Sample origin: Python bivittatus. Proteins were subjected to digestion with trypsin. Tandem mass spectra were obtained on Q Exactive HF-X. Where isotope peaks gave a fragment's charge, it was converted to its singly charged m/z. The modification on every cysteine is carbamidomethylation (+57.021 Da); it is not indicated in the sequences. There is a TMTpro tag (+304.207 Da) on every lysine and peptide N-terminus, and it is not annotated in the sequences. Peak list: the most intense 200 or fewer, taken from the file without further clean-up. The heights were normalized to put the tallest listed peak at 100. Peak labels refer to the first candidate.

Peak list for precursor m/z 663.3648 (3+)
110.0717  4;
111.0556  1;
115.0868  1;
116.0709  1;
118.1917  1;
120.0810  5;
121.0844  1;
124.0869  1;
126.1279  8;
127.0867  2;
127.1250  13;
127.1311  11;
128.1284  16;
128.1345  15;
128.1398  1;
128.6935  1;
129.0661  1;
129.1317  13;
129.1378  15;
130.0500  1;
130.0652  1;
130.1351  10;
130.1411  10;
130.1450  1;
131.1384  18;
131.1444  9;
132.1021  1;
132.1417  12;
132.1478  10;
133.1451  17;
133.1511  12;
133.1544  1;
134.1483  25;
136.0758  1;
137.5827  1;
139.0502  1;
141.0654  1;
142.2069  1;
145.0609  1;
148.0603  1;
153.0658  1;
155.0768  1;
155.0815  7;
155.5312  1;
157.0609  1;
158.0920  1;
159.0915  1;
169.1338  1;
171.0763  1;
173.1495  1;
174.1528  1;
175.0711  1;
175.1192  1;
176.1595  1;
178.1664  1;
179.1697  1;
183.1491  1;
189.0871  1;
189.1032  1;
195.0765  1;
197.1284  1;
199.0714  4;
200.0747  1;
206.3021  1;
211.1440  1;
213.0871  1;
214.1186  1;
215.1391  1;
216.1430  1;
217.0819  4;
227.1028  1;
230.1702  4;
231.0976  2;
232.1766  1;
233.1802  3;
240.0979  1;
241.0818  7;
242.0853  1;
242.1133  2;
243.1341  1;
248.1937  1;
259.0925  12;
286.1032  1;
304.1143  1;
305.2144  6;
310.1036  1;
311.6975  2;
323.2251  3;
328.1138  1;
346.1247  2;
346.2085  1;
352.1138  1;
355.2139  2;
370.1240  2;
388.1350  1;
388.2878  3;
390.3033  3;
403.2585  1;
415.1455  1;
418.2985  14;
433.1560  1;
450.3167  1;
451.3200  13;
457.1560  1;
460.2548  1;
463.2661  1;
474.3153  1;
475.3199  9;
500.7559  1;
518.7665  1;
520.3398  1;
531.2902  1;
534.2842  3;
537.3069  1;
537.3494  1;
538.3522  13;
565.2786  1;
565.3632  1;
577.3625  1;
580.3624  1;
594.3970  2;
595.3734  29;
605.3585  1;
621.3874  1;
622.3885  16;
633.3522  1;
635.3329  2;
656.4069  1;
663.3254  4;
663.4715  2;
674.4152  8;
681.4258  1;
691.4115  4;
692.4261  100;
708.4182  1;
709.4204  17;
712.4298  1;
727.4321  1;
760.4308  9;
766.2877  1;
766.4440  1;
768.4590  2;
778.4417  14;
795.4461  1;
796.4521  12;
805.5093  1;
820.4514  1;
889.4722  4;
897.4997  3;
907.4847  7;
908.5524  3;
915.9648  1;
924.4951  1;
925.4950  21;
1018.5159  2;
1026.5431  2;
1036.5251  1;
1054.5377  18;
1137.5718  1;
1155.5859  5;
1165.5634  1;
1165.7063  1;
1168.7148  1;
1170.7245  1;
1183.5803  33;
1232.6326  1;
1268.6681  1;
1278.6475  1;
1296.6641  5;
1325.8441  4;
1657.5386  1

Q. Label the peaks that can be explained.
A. y1 at 451.3200; y2 at 538.3522; y3 at 595.3734; y4 at 692.4261; y5 at 805.5093; y5 2+ at 403.2585; b1 at 418.2985; b2 at 475.3199; b3 at 622.3885; b4 at 709.4204; b5 at 796.4521; b6 at 925.4950; b7 at 1054.5377; b8 at 1183.5803; b9 at 1296.6641; y2-H2O at 520.3398; y3-H2O at 577.3625; y4-H2O at 674.4152; b4-H2O at 691.4115; b5-H2O at 778.4417; b6-H2O at 907.4847; b7-H2O at 1036.5251; b8-H2O at 1165.5634; b9-H2O at 1278.6475; a1 at 390.3033; a3 at 594.3970; a4 at 681.4258; a5 at 768.4590; a6 at 897.4997; a7 at 1026.5431; a8 at 1155.5859; a9 at 1268.6681; internal PG-CO at 127.0867; internal GS at 145.0609; internal PG at 155.0815; internal SS-H2O at 157.0609; internal SS at 175.0711; internal LP-CO at 183.1491; internal SE-CO at 189.0871; internal SE-H2O at 199.0714; internal LP at 211.1440; internal EL-CO at 215.1391; internal SE at 217.0819; internal EE-CO at 231.0976; internal EE-H2O at 241.0818; internal PGS at 242.1133; internal EL at 243.1341; internal EE at 259.0925; internal SSE-H2O at 286.1032; internal SSE at 304.1143; internal SEE-H2O at 328.1138; internal SEE at 346.1247; internal EEE-H2O at 370.1240; internal EEE at 388.1350; internal SSEE at 433.1560; F immonium at 120.0810; tag ion at 305.2144; reporter ion at 126.1279; reporter ion at 127.1250; reporter ion at 127.1311; reporter ion at 128.1284; reporter ion at 128.1345; reporter ion at 128.1398; reporter ion at 129.1317; reporter ion at 129.1378; reporter ion at 130.1351; reporter ion at 130.1411; reporter ion at 130.1450; reporter ion at 131.1384; reporter ion at 131.1444; reporter ion at 132.1417; reporter ion at 132.1478; reporter ion at 133.1451; reporter ion at 133.1511; reporter ion at 133.1544; reporter ion at 134.1483; F immonium iso1 at 121.0844; internal SE-H2O iso1 at 200.0747; internal EL-CO iso1 at 216.1430; internal EE-H2O iso1 at 242.0853

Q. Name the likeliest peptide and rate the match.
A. LGFSSEEELPGSK, 0.99

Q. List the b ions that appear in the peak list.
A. b1, b2, b3, b4, b5, b6, b7, b8 and b9.

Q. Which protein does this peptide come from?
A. Alpha-2-macroglobulin-like protein 1 isoform X1 (LOC112540856, A0A9F5IQ02), residues 576 to 588.

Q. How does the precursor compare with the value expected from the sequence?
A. The calculated m/z equals 663.3659; accordingly, the error equals -1.7 ppm.

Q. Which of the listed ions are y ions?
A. y1, y2, y3, y4 and y5.